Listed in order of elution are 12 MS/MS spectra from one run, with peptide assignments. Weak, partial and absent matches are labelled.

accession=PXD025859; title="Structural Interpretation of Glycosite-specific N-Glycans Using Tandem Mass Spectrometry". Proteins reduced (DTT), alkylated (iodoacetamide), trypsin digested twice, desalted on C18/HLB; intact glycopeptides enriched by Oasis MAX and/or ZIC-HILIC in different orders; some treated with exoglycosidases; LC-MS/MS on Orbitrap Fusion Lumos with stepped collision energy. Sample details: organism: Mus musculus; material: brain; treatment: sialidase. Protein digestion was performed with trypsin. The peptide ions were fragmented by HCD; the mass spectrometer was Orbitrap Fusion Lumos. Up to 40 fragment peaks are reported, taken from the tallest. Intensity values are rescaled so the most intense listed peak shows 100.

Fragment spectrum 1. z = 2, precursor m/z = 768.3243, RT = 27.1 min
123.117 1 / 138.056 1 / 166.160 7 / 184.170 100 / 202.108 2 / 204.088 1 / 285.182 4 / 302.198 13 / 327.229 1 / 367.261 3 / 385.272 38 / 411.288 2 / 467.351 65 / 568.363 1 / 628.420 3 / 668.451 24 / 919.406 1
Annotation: y9 at 919.406
Interpretation: GETEAEGEGEEAEAK (confidence 50%)
Observed mass: 1534.634 Da

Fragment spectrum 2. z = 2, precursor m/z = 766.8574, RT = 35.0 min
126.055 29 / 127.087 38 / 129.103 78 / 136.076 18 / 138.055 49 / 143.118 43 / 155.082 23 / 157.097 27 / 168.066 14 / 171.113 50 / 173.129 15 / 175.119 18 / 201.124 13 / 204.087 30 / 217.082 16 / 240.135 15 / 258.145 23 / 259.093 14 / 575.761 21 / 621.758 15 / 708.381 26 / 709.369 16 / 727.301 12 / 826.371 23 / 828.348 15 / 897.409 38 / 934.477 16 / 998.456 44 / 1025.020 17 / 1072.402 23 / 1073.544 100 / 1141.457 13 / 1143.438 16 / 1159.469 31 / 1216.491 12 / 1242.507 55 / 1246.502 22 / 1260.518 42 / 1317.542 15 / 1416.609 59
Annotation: b2 +VA at 171.113, b3 +S at 258.145, b8 at 826.371, b9 +A at 897.409, b10 +T at 998.456, y2-H2O at 157.097, y14-NH3 at 1416.609, b3-H2O at 240.135, b11-NH3 at 1141.457, b12-NH3 at 1242.507, b12-NH3++ at 621.758, a2 at 143.118
Interpretation: VASEQSSHATC[Carbamidomethyl]TVGV (confidence 80%)
Observed mass: 1531.700 Da

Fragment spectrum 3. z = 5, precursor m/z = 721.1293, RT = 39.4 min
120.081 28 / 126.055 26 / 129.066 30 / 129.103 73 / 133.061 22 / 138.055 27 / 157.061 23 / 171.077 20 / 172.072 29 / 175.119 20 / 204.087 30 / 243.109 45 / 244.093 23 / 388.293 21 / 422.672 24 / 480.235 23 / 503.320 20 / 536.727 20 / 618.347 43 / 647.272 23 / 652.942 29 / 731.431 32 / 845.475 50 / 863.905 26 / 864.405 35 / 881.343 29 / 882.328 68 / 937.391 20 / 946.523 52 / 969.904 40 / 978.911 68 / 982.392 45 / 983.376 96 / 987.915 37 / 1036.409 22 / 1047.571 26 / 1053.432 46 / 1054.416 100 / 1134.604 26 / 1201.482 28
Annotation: y3 +LKK at 388.293, y4 +D at 503.320, y5 +D at 618.347, y6 +I at 731.431, y7 +N at 845.475, y8 +T at 946.523, y9 +T at 1047.571, y10 +S at 1134.604, b17++ at 937.391, b18++ +T at 987.915, b19++ +M at 1053.432, y1-H2O at 129.103, b7-H2O++ at 422.672, b9-H2O++ at 536.727, b18-H2O++ at 978.911
Interpretation: EQHQHSDLDSNQ[Deamidated]THSAGTMTSSSSTTNIDDLKK (confidence 25%); or EQ[Deamidated]HQHSDLDSNQTHSAGTMTSSSSTTNIDDLKK (confidence 20%); or EQHQ[Deamidated]HSDLDSNQTHSAGTMTSSSSTTNIDDLKK (confidence 20%); or EQHQHSDLDSN[Deamidated]QTHSAGTMTSSSSTTNIDDLKK (confidence 15%)
These differ only in where the modification sits.
Observed mass: 3600.610 Da

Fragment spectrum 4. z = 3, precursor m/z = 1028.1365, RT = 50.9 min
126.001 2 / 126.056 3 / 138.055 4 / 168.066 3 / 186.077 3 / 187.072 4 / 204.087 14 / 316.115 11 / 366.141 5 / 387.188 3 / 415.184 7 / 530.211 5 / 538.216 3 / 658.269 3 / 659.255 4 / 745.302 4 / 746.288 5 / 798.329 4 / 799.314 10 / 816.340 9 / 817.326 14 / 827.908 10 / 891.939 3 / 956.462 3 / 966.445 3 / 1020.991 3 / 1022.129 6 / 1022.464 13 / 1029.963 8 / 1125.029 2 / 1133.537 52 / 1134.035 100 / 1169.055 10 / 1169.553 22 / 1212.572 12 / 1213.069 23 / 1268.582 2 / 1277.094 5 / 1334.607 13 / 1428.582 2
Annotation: y15++ at 827.908, y16++ +Q at 891.939, y17++ +E at 956.462, y20++ +PEQ[Deamidated] at 1134.035, y21++ +A at 1169.553, y22++ +S at 1213.069, y23++ +Q at 1277.094, y24++ +D at 1334.607, b2 +GE at 187.072, b3 +E at 316.115, b4 +V at 415.184, b5 +D at 530.211, b6 +Q at 658.269, b7 +S at 745.302, b8 +A at 816.340, b13 at 1428.582, y11-H2O at 1268.582, y20-H2O++ at 1125.029, b8-H2O at 798.329, b8-NH3 at 799.314, a4 at 387.188, p-H2O+++ at 1022.129, p-NH3+++ at 1022.464
Interpretation: GEEVDQSAPEQ[Deamidated]EQPATVSHEEEQASTIR (confidence 80%); or GEEVDQ[Deamidated]SAPEQEQPATVSHEEEQASTIR (confidence 5%)
These differ only in where the modification sits.
Observed mass: 3081.388 Da

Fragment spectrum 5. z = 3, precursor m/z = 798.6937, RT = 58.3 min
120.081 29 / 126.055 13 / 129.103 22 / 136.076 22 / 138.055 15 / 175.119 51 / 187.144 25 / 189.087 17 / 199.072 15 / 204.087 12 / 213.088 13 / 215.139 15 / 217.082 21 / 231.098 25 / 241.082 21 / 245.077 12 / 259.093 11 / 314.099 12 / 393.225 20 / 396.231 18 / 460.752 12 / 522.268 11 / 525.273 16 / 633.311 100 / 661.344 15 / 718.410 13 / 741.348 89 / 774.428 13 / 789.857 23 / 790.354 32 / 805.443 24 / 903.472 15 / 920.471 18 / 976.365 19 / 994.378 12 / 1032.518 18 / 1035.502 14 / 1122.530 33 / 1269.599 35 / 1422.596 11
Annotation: y1 +R at 175.119, y6 at 718.410, y7 +S at 805.443, y8 +D at 920.471, y9 +D at 1035.502, y10 +S at 1122.530, y11 +F at 1269.599, b2 +EE at 259.093, b2-H2O at 241.082, b8-H2O at 994.378, a2 at 231.098, Imm-F at 120.081
Interpretation: EEEDDEKHIFSDDSSELTIR (confidence 90%)
Mods: none | Calculated monoisotopic mass: 2393.0507 Da | Observed mass: 2393.059 Da

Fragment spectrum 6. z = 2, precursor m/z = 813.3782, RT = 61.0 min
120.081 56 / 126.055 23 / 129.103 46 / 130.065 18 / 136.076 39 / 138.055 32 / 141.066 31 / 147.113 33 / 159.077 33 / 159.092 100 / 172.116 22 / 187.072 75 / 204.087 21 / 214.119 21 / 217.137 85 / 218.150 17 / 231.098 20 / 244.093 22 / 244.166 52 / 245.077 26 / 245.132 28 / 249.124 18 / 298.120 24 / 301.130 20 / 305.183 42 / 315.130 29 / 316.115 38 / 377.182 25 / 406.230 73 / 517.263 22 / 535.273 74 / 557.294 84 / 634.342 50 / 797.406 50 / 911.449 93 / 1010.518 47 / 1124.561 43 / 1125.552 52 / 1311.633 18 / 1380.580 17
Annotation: y1 +K at 147.113, y2 +A at 218.150, y3 +S at 305.183, y4 +T at 406.230, y5 +E at 535.273, y6 +V at 634.342, y7 +Y at 797.406, y8 +N at 911.449, y9 +V at 1010.518, y10 +N at 1124.561, b2 +AD at 187.072, b3 +Q[Deamidated] at 316.115, y1-H2O at 129.103, y5-H2O at 517.263, a2 at 159.077, internal-NV at 214.119, internal-ET at 231.098, internal-DQ[Deamidated] at 245.077, internal-WN at 301.130, internal-VNY at 377.182, Imm-Y at 136.076, Imm-W at 159.092
Interpretation: ADQ[Deamidated]WNVNYVETSAK (confidence 60%); or ADQWN[Deamidated]VNYVETSAK (confidence 35%)
These differ only in where the modification sits.
Observed mass: 1624.742 Da

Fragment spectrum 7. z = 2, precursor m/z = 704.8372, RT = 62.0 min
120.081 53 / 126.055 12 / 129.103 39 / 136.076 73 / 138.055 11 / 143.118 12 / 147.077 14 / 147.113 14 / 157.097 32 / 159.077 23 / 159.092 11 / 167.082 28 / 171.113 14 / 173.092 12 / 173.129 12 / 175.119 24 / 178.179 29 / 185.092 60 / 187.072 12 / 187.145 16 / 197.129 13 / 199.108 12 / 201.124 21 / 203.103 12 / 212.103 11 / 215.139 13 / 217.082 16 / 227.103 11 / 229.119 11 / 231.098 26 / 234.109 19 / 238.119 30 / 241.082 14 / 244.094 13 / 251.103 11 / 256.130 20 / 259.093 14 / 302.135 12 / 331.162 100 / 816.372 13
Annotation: y2 +AG at 147.077, y3 +S at 234.109, y4 +P at 331.162, b2 +TE at 231.098, b3 +A at 302.135, b8 at 816.372, a2 at 203.103, internal-PSA-H2O at 238.119, internal-PSA at 256.130, Imm-Y at 136.076
Interpretation: TEATQGLDYVPSAG (confidence 85%)
Mods: none | Calculated monoisotopic mass: 1407.6518 Da | Observed mass: 1407.660 Da

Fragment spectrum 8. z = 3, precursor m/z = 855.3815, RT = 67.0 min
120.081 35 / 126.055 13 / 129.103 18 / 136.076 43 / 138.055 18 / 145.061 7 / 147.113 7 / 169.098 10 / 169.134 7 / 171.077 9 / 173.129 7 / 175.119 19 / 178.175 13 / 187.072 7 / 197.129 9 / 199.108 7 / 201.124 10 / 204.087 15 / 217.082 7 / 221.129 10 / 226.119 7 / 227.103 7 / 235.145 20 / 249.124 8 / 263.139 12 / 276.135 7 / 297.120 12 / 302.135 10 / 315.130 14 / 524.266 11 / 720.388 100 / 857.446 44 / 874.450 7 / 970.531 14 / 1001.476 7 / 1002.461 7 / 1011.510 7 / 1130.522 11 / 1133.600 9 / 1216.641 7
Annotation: y1 +R at 175.119, y4 +AMF at 524.266, y6 +PV at 720.388, y7 +H at 857.446, y8 +L at 970.531, y9 +Y at 1133.600, b2 +GS at 145.061, b4-H2O at 315.130, internal-PV-CO at 169.134, internal-EG at 187.072, internal-PV at 197.129, internal-SE at 217.082, internal-TF-CO at 221.129, internal-TF at 249.124, internal-FQ at 276.135, Imm-F at 120.081, Imm-Y at 136.076
Interpretation: GSSTFQSEGSNSDM[Oxidation]YLHPVAMFR (confidence 90%)
Mods: oxidation on M14 | Calculated monoisotopic mass: 2563.1108 Da | Observed mass: 2563.123 Da

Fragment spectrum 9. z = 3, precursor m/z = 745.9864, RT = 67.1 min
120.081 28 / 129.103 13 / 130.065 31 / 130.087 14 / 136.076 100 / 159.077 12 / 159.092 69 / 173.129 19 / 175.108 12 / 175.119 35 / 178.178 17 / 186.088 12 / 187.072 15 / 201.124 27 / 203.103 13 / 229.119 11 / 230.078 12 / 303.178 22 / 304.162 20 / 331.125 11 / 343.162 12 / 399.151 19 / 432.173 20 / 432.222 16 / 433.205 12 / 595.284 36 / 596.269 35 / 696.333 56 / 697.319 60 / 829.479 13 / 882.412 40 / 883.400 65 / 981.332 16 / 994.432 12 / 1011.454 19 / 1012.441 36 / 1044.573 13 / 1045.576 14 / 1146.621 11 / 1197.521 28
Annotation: y1 +R at 175.119, y2 +Q[Deamidated] at 304.162, y3 +E at 433.205, y4 +Y at 596.269, y5 +T at 697.319, y6 +W at 883.400, y7 +E at 1012.441, y9 +GQ at 1197.521, b2 +TT at 203.103, b4 +ND at 432.173, y7-H2O at 994.432, a2 at 175.108, internal-GQ at 186.088, internal-DL-CO at 201.124, internal-DL at 229.119, internal-ND at 230.078, internal-TND at 331.125, internal-NDL at 343.162, Imm-Y at 136.076, Imm-W at 159.092
Interpretation: TTNDLEDSYGQEWTYEQ[Deamidated]R (confidence 75%); or TTNDLEDSYGQ[Deamidated]EWTYEQR (confidence 15%)
These differ only in where the modification sits.
Observed mass: 2234.937 Da

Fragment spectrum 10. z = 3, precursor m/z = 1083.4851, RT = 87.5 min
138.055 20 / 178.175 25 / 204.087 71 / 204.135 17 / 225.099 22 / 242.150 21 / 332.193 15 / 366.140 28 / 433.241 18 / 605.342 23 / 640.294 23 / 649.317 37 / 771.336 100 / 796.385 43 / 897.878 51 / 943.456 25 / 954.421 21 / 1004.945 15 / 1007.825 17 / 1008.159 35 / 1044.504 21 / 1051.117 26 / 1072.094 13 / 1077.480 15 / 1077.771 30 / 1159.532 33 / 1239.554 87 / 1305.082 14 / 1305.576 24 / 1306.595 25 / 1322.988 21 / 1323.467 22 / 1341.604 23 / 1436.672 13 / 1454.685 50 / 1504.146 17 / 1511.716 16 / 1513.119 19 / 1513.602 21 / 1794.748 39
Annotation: -
Interpretation: none found
Observed mass: 3247.433 Da

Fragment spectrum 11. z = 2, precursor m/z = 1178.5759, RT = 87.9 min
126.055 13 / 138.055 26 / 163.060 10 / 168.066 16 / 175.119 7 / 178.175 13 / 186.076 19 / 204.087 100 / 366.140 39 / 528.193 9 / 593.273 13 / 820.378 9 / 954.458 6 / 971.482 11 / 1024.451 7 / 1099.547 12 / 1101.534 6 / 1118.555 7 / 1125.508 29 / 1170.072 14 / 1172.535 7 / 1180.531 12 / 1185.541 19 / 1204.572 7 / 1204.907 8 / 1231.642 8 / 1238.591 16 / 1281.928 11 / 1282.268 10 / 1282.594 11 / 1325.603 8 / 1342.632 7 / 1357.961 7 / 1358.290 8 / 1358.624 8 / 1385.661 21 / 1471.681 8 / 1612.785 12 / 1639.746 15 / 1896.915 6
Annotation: y1 +R at 175.119, y8 at 1024.451, y9 +T at 1125.508, y10 +I at 1238.591, y11 +F at 1385.661, y13 +NL at 1612.785, b9 at 971.482, b10 +F at 1118.555, b11 +I at 1231.642, b9-NH3 at 954.458
Interpretation: SVNESLNNLFITEEDYQ[Deamidated]ALR (confidence 80%)
Observed mass: 2355.137 Da

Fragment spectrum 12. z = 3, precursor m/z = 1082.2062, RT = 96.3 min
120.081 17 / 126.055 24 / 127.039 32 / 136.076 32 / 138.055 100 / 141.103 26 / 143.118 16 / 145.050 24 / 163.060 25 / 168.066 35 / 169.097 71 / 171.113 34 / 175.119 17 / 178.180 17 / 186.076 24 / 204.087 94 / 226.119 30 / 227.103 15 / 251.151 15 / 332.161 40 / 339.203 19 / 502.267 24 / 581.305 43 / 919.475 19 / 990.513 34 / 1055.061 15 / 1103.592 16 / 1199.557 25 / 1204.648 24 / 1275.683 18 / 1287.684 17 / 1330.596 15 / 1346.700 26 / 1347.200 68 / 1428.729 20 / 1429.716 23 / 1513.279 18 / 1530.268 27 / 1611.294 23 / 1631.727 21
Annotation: y9 at 919.475, y10 +A at 990.513, y11 +L at 1103.592, y12 +T at 1204.648, y13 +A at 1275.683, b2 +HL at 251.151, b12 at 1199.557, b13 +M at 1330.596, b16 +VDS at 1631.727
Interpretation: HLSN[Deamidated]VSSTGSIDMVDSPQLATLADEVSASLAK (confidence 75%)
Observed mass: 3243.597 Da